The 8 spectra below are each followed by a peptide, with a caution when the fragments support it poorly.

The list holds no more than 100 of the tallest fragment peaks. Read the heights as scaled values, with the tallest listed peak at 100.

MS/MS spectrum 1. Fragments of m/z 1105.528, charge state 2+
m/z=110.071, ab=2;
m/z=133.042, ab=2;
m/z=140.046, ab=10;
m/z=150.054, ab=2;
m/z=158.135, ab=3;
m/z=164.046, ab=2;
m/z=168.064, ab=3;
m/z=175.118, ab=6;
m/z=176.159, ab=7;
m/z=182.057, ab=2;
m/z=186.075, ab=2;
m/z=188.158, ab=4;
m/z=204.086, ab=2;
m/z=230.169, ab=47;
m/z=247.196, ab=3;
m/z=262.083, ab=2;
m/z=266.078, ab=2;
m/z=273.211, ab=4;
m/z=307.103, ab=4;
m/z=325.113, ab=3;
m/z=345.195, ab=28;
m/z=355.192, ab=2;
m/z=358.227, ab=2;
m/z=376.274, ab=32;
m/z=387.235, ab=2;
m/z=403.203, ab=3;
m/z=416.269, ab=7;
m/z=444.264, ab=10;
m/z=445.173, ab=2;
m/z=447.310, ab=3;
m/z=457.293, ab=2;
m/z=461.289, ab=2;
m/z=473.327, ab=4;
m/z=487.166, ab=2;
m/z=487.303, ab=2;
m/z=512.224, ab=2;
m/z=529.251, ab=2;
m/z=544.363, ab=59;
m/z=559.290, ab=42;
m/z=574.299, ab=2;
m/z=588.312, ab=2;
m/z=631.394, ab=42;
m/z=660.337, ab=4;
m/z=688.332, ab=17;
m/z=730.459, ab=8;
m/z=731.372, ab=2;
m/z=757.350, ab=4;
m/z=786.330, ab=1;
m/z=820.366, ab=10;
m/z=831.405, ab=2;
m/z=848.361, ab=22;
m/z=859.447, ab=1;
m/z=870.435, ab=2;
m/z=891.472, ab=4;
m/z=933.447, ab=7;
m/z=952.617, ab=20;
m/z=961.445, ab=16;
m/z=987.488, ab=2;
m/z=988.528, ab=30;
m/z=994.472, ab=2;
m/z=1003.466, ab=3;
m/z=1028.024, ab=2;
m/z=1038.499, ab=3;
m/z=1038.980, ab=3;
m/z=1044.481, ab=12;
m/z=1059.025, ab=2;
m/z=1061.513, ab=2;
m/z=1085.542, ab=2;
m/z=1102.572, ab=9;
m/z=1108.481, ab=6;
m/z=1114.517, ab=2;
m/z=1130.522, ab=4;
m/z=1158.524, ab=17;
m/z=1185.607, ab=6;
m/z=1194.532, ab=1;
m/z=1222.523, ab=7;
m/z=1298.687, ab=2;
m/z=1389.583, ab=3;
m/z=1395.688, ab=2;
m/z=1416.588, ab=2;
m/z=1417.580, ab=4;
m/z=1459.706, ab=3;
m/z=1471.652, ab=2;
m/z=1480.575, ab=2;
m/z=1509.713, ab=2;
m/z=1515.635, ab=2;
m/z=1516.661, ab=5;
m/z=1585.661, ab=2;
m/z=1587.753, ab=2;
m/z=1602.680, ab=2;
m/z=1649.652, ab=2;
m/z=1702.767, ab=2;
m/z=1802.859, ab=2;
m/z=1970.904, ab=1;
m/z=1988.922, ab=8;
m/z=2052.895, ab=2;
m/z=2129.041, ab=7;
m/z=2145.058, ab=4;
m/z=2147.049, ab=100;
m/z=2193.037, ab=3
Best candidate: no confident match

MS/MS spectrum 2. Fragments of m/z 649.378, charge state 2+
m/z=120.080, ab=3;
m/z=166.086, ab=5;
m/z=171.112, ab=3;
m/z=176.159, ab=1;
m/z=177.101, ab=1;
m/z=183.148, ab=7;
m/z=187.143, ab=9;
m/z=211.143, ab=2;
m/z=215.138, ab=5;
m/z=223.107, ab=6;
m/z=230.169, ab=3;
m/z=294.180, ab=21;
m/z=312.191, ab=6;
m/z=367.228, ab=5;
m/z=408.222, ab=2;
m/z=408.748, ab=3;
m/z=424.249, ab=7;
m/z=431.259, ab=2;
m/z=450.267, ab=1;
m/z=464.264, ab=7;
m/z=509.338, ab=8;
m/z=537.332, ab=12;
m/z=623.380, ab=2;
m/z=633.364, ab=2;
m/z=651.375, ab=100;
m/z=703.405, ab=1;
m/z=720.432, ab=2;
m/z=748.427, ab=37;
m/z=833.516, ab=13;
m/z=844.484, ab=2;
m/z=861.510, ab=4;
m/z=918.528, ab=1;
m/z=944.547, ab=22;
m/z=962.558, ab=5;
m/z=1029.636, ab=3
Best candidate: (+229.16)-HGINPLTIGF 99%
Fragment annotation: y1 at 166.09, y2 at 223.11, b1 at 367.23, b2 at 424.25, b3 at 537.33, b4 at 651.38, b5 at 748.43, b6 at 861.51, b6^2+ at 431.26, b7 at 962.56, b4-H2O at 633.36, b6-NH3 at 844.48, b7-H2O at 944.55, a3 at 509.34, a4 at 623.38, a5 at 720.43, a6 at 833.52, int GI at 171.11, int PL-CO at 183.15, int LT-CO at 187.14, int PL at 211.14, int LT at 215.14, int PLT-H2O at 294.18, int PLT at 312.19, F immonium at 120.08, cleaved tag at 230.17

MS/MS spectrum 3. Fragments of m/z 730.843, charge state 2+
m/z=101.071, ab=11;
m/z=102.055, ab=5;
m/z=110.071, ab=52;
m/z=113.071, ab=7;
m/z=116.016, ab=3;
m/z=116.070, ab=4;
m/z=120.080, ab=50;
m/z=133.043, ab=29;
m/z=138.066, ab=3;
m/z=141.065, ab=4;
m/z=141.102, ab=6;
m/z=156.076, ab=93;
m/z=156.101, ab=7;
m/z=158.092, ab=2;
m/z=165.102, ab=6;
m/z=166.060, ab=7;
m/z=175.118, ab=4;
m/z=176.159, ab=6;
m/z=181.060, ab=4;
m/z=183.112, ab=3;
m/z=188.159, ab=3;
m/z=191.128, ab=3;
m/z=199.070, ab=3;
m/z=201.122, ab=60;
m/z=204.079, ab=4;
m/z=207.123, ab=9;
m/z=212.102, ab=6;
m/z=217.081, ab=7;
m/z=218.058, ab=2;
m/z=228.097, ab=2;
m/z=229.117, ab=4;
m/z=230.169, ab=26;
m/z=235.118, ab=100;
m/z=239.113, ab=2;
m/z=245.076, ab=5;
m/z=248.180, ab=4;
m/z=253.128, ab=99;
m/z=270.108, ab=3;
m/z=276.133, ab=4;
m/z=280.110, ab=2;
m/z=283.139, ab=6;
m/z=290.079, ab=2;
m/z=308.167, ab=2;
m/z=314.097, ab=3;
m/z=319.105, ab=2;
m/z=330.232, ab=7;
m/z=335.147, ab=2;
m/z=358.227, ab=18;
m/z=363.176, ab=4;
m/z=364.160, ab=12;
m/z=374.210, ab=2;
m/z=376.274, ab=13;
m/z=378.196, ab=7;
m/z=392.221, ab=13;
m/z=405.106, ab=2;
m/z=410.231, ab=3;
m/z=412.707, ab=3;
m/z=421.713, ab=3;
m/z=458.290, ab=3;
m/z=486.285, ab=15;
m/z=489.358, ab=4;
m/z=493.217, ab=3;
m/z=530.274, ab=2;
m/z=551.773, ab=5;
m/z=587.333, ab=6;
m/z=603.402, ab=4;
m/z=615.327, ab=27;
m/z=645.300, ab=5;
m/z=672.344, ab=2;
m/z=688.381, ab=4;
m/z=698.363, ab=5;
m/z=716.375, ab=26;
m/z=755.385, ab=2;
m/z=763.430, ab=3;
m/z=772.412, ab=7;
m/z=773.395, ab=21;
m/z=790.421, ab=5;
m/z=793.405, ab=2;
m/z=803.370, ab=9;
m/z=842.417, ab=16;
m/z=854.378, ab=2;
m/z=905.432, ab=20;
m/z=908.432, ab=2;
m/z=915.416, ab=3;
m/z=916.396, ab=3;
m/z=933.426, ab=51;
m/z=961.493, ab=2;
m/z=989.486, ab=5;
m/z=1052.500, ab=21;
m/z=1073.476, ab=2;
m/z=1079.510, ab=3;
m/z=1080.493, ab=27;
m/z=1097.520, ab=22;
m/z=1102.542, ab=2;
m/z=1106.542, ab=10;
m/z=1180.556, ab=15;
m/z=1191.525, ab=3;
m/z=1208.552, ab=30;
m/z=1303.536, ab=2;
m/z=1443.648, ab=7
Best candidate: (+229.16)-QQETGC(+57.02)FQPH 99%
Fragment annotation: y1 at 156.08, y2 at 253.13, b1 at 358.23, b2 at 486.29, b3 at 615.33, b4 at 716.38, b5 at 773.40, b6 at 933.43, b7 at 1080.49, b8 at 1208.55, y1-H2O at 138.07, y2-H2O at 235.12, y3-H2O at 363.18, y3-NH3 at 364.16, b4-H2O at 698.36, b5-H2O at 755.39, b6-H2O at 915.42, b6-NH3 at 916.40, b8-NH3 at 1191.53, a1 at 330.23, a2 at 458.29, a3 at 587.33, a4 at 688.38, a6 at 905.43, a7 at 1052.50, a8 at 1180.56, int GC(+57.02) at 218.06, int FQ at 276.13, int TGC(+57.02) at 319.11, Q immonium at 101.07, E immonium at 102.06, H immonium at 110.07, F immonium at 120.08, C(cam) immonium at 133.04, cleaved tag at 230.17

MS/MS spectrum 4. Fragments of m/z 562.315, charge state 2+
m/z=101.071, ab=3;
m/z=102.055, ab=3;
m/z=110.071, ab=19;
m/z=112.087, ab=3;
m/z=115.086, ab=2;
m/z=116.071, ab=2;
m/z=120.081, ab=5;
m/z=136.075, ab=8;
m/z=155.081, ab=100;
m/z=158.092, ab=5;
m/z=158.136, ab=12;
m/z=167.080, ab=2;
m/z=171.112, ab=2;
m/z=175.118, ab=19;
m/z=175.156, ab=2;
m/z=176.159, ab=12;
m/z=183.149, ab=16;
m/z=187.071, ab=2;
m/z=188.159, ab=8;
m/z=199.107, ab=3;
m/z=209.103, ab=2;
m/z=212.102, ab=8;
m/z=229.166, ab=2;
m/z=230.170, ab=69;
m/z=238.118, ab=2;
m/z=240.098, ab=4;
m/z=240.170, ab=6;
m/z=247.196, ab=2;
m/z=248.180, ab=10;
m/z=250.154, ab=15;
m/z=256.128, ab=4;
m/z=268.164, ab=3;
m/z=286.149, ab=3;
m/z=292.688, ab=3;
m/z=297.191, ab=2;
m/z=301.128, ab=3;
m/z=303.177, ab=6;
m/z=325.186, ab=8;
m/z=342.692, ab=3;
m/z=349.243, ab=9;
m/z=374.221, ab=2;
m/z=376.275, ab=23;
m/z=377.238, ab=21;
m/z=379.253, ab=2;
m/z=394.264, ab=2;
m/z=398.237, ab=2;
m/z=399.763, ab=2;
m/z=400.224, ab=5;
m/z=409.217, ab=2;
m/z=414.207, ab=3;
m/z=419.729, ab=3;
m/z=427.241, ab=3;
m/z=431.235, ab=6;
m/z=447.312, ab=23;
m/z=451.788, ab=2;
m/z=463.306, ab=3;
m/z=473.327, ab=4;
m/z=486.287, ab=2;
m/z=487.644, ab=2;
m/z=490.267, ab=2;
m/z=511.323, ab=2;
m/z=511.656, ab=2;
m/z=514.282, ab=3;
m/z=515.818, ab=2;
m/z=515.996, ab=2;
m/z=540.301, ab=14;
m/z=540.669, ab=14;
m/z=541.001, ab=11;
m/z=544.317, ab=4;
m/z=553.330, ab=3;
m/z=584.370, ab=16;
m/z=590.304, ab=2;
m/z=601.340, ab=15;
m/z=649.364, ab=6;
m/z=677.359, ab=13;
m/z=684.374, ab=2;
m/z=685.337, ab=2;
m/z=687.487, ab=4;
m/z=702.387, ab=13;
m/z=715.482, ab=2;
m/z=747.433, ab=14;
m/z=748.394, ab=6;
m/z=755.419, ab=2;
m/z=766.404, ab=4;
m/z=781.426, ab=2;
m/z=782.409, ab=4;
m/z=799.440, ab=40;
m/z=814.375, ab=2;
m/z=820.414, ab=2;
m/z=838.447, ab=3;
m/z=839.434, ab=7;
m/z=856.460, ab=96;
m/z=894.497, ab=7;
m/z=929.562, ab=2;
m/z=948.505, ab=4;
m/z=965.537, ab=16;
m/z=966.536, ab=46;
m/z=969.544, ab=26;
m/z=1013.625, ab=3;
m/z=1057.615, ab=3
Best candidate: GPIGPTGLQGAR 99%
Fragment annotation: y1 at 175.12, y3 at 303.18, y4 at 431.24, y5 at 544.32, y6 at 601.34, y7 at 702.39, y8 at 799.44, y8^2+ at 400.22, y9 at 856.46, y10 at 969.54, b2 at 155.08, b3 at 268.16, b4 at 325.19, y1-NH3 at 158.09, y3-NH3 at 286.15, y4-NH3 at 414.21, y7-H2O at 684.37, y7-H2O^2+ at 342.69, y8-H2O at 781.43, y8-NH3 at 782.41, y9-H2O at 838.45, y9-NH3 at 839.43, y9-H2O^2+ at 419.73, b3-H2O at 250.15, a3 at 240.17, a4 at 297.19, int IG at 171.11, int PT at 199.11, int GPT-H2O at 238.12, int GPT at 256.13, Q immonium at 101.07, R-NH3 immonium at 112.09

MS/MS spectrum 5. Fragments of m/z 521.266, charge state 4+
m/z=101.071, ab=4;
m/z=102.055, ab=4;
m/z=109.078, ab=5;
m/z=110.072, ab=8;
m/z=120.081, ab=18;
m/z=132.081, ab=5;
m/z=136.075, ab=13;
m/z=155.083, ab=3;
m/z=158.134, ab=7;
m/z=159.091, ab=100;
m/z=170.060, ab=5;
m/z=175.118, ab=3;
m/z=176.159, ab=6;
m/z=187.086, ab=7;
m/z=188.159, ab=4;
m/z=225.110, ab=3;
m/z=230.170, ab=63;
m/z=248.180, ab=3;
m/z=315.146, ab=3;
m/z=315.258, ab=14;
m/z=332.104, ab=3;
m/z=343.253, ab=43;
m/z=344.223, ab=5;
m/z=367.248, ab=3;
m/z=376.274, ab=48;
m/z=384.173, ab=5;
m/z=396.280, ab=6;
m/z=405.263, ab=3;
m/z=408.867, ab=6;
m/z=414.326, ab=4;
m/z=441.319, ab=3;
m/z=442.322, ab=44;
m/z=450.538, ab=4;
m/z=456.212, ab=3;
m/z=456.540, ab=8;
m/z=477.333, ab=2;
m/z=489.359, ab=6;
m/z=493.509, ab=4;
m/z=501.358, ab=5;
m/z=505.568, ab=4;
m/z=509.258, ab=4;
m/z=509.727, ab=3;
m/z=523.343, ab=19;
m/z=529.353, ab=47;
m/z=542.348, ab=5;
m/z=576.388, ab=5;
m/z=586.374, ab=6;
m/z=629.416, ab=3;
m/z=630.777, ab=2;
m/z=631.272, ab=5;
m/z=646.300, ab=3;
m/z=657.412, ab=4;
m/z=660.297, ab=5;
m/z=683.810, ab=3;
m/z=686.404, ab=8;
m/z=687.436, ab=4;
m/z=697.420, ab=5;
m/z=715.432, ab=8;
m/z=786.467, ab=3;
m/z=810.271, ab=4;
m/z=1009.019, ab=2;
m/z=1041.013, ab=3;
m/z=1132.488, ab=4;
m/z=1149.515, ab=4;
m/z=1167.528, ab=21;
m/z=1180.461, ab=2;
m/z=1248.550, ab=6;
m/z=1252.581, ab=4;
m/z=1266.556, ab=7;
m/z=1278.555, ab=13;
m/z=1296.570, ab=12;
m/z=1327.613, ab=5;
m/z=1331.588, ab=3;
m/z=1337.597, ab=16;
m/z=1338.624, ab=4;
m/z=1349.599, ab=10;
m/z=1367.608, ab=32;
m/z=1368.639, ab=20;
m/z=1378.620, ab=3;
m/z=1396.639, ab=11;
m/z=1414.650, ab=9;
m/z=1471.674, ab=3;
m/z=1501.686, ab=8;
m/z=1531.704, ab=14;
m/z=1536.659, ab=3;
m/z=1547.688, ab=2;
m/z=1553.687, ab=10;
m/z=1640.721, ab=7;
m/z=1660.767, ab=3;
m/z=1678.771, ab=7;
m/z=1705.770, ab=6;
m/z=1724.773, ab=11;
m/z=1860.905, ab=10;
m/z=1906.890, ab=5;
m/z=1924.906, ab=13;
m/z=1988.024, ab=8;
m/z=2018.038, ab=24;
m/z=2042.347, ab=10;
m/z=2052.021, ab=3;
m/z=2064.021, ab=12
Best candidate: (+229.16)-IVSWAENGQGSYFK(+229.16) with a calcium ion in place of two protons (+37.947 Da) (unlocalised) 90%
Fragment annotation: y1 at 376.27, y2 at 523.34, y3 at 686.40, y9 at 1296.57, y10 at 1367.61, y11 at 1553.69, y12 at 1640.72, b1 at 343.25, b2 at 442.32, b3 at 529.35, b4 at 715.43, b5 at 786.47, b9 at 1252.58, b11 at 1396.64, y9-H2O at 1278.56, y10-H2O at 1349.60, y11-NH3 at 1536.66, b4-H2O at 697.42, b11-H2O at 1378.62, a1 at 315.26, a2 at 414.33, a3 at 501.36, a4 at 687.44, a11 at 1368.64, Q immonium at 101.07, F immonium at 120.08, Y immonium at 136.08, W immonium at 159.09, cleaved tag at 230.17

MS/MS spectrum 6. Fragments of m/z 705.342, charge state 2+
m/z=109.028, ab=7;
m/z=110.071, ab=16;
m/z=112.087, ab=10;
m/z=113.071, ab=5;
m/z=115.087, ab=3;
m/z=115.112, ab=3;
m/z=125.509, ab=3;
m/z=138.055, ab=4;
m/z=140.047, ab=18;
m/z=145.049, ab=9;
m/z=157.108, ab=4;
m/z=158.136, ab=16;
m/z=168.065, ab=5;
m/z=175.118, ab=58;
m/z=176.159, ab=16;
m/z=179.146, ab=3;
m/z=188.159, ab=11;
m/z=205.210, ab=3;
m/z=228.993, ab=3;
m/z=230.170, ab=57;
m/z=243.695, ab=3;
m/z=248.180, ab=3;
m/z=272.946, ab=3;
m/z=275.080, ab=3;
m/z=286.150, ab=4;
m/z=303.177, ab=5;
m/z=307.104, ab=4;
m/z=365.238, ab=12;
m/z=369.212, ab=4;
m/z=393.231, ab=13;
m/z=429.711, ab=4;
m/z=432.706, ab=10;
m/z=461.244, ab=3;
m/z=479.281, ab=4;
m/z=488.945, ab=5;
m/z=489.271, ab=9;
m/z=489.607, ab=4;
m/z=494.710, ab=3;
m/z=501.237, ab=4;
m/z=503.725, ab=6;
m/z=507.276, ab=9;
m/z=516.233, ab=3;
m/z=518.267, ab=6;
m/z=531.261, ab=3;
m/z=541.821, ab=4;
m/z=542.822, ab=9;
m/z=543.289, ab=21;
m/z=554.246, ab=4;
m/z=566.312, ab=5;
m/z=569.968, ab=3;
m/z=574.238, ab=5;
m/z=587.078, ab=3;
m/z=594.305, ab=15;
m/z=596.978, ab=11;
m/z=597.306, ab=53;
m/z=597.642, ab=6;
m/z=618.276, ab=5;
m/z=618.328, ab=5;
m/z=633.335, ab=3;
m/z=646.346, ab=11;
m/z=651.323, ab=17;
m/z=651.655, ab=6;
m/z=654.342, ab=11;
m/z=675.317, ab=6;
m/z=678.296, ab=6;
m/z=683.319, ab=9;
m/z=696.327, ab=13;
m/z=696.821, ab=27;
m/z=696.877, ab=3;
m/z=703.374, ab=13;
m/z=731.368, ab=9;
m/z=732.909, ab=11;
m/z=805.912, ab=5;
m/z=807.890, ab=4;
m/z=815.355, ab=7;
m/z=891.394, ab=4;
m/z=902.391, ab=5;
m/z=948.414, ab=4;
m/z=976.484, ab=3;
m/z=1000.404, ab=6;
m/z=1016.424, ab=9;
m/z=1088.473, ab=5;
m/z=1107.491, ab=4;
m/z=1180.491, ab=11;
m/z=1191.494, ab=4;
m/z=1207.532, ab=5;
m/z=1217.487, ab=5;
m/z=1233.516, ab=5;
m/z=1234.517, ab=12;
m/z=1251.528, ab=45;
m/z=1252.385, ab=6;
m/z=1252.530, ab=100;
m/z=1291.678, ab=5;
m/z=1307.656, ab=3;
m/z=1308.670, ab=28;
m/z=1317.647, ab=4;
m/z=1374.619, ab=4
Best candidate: (+229.16)-YNSHC(+57.02)GGTQR picked at isotope +1 90%
Fragment annotation: y1 at 175.12, y2 at 303.18, y4 at 461.24, y5 at 518.27, y6 at 678.30, y7 at 815.36, y8 at 902.39, y9 at 1016.42, b1 at 393.23, b2 at 507.28, b3 at 594.31, b4 at 731.37, b5 at 891.39, b6 at 948.41, y1-H2O at 157.11, y2-NH3 at 286.15, y5-NH3 at 501.24, b7-NH3^2+ at 494.71, b8-H2O at 1088.47, a1 at 365.24, a2 at 479.28, a3 at 566.31, a4 at 703.37, int C(+57.02)GG at 275.08, H immonium at 110.07, R-NH3 immonium at 112.09, cleaved tag at 230.17

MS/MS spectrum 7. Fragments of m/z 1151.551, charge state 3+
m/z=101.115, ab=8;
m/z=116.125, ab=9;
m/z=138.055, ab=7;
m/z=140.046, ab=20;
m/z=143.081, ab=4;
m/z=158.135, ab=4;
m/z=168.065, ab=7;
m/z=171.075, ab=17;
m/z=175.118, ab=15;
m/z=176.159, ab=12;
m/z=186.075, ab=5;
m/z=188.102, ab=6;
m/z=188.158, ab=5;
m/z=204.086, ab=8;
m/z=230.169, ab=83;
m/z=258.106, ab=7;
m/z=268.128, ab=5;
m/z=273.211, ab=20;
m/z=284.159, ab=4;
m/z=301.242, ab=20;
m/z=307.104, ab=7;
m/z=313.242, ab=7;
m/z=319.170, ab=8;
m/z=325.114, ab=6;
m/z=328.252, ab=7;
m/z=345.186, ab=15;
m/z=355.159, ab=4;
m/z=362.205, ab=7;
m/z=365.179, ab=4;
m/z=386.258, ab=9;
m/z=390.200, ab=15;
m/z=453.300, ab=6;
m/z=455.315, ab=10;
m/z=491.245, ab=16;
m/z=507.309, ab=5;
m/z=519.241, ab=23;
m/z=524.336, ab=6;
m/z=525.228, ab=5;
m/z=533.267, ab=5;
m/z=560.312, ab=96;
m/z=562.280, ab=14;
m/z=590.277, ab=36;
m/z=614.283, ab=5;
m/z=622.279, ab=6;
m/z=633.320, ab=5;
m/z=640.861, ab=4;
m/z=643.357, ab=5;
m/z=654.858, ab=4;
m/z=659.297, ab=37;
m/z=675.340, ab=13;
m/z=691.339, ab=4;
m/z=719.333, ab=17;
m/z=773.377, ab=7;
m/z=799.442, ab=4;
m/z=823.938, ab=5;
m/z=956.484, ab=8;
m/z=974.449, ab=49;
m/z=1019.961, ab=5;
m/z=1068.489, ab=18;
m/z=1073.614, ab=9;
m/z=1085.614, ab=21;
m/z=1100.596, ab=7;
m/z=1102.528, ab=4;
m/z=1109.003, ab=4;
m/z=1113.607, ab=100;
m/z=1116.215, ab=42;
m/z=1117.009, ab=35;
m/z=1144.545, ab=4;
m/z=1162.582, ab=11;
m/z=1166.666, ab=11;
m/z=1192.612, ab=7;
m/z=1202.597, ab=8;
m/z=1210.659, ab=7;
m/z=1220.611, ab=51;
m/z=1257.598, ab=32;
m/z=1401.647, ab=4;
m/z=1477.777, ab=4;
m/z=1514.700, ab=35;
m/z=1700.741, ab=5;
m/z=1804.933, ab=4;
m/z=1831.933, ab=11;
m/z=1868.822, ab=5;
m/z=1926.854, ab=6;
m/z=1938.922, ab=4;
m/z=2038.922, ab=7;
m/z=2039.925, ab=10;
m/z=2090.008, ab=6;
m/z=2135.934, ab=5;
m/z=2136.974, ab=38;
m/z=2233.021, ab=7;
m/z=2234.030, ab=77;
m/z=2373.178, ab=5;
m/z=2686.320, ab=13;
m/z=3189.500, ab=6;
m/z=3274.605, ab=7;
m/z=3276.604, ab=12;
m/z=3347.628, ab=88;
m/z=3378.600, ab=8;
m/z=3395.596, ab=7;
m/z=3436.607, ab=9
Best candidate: (+229.16)-C(+57.02)EAC(+57.02)P(+15.99)K(+229.16)PPP(+15.99)GPAGEP(+15.99)GSP(+15.99)GLP(+15.99)GEDGAIGSR 70% or other 30%
Fragment annotation: y1 at 175.12, y3 at 319.17, y6 at 560.31, y7 at 675.34, y10 at 974.45, y12 at 1144.55, y13 at 1257.60, y15 at 1401.65, y16 at 1514.70, y22 at 2038.92, y22^2+ at 1019.96, y23^2+ at 1068.49, y24 at 2233.02, y24^2+ at 1117.01, b1 at 390.20, b2 at 519.24, b3 at 590.28, b6 at 1220.61, b14 at 1938.92, y26-NH3 at 2686.32, b6-H2O at 1202.60, a1 at 362.21, a2 at 491.25, a3 at 562.28, a6 at 1192.61, int AGE at 258.11, int PP(+15.99)G at 268.13, int P(+15.99)GL at 284.16, int PAGE at 355.16, int PPP(+15.99)G at 365.18, int P(+15.99)GPAGE at 525.23, int PPP(+15.99)GPA at 533.27, cleaved tag at 230.17, y22 isotope at 2039.93

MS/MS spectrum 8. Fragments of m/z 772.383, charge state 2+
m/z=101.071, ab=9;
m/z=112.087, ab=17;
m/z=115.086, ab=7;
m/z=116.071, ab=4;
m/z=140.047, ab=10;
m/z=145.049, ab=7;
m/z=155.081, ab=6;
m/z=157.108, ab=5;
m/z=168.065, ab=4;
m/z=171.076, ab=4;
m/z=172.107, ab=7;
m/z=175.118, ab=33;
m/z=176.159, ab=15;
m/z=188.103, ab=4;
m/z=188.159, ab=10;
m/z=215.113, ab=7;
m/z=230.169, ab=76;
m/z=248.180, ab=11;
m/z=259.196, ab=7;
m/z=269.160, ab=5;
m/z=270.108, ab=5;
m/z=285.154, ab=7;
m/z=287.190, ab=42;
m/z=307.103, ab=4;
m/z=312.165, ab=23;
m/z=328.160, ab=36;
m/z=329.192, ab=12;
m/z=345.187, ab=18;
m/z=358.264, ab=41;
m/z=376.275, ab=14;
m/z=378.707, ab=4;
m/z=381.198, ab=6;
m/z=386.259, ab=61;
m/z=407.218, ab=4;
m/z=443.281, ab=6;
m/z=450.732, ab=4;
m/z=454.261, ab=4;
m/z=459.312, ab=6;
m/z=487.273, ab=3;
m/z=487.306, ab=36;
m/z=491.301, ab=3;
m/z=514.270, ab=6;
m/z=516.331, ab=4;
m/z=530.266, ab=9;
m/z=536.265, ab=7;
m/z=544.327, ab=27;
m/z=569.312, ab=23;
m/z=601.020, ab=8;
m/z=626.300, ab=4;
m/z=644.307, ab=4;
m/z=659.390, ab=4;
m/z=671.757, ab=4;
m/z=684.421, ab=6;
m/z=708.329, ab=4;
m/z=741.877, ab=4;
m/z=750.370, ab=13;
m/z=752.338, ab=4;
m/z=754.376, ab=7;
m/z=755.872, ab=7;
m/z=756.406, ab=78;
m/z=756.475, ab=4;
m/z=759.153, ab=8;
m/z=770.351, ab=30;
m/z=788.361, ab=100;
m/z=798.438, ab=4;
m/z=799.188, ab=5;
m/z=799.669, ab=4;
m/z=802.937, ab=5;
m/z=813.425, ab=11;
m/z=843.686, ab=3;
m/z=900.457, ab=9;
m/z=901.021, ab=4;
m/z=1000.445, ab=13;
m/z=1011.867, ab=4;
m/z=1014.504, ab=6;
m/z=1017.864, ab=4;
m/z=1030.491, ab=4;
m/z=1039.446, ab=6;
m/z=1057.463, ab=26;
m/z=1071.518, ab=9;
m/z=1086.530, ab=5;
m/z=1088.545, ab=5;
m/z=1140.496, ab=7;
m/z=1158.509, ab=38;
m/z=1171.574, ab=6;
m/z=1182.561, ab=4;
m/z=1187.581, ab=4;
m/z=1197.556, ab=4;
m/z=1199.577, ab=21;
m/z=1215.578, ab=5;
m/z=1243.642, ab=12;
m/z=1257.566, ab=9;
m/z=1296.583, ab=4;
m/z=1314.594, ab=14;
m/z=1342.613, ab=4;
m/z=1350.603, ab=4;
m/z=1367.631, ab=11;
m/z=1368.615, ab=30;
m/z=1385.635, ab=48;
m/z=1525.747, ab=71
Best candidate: (+229.16)-GVTGPDGSNGQP(+15.99)GR 75% or other 25%
Fragment annotation: y1 at 175.12, y3 at 345.19, y5 at 530.27, y6 at 644.31, y8 at 788.36, y10 at 1000.45, y11 at 1057.46, y12 at 1158.51, y13 at 1257.57, b1 at 287.19, b2 at 386.26, b3 at 487.31, b4 at 544.33, b6 at 756.41, b7 at 813.43, b8 at 900.46, b9 at 1014.50, b10 at 1071.52, b11 at 1199.58, y1-H2O at 157.11, y2-NH3 at 215.11, y3-NH3 at 328.16, y8-H2O at 770.35, y11-H2O at 1039.45, y12-H2O at 1140.50, b11-NH3 at 1182.56, a1 at 259.20, a2 at 358.26, a3 at 459.31, a4 at 516.33, int GP at 155.08, int P(+15.99)G at 171.08, int GPD at 270.11, Q immonium at 101.07, R-NH3 immonium at 112.09, cleaved tag at 230.17

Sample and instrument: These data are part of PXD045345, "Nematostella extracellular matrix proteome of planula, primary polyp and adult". Sample from Nematostella vectensis. Digestion of the proteins employed trypsin. Run on Q Exactive.